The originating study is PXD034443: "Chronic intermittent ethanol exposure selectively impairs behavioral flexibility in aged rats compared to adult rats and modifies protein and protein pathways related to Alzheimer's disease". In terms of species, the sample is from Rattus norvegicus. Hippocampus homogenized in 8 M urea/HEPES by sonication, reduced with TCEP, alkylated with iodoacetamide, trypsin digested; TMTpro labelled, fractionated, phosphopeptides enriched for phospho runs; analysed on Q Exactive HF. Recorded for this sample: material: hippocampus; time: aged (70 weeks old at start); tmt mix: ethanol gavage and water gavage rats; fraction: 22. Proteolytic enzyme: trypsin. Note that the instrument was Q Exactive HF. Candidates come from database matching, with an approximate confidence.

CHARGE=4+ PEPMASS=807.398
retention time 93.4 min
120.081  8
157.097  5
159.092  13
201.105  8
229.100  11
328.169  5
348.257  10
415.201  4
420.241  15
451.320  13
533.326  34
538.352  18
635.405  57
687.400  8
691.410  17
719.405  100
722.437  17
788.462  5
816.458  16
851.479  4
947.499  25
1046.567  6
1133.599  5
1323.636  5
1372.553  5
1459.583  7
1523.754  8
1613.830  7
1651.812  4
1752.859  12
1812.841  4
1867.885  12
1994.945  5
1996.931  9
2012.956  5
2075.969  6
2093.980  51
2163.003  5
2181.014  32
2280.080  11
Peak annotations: no ion series assigned
Peptide call: unidentified
Precursor neutral mass: 3225.563 Da